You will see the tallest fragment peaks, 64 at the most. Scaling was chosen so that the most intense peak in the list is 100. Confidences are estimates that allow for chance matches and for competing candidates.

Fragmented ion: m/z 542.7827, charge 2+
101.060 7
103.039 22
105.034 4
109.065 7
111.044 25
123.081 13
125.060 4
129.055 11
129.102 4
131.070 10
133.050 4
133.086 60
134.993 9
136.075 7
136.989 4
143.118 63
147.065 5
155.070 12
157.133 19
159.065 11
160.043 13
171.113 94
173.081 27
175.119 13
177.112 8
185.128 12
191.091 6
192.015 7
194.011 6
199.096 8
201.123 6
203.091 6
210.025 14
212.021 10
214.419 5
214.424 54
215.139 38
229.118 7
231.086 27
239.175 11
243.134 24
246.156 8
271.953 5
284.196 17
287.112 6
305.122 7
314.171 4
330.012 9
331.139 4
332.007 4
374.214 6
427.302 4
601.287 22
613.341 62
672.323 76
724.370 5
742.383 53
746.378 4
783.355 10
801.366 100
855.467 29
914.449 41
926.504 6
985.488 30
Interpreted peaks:
y7 801.366
y8 914.449
y9 985.488
b2 171.113
b3 284.196
y1-H2O 129.102
y7-H2O 783.355
a2 143.118
Candidate: VALVDSSHEK [leaning, 65%]

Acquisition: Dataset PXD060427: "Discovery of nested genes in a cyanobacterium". Sample origin: Synechocystis sp. PCC 6803. The study combined ribosome profiling and deep proteomics to identify nested genes in the cyanobacterium Synechocystis sp. PCC 6803. FLAG-tagged proteins, including nested-gene products and their host-gene products, with sfGFP-FLAG as control, were expressed from a rhamnose-inducible plasmid and subjected to anti-FLAG co-immunoprecipitation in triplicate. Conditions of this sample: strain: PCC 6803 wild type; material: cells; genotype: wild type carrying rhamnose-inducible FLAG-tagged protein plasmid; medium: CD medium, high-density cultivation; time: 24 h after rhamnose induction; extract: anti-FLAG co-immunoprecipitation eluate. Enzyme used for proteolysis: trypsin. Acquisition instrument: Q Exactive HF. Charge deconvolution was applied to those fragments whose charge was readable.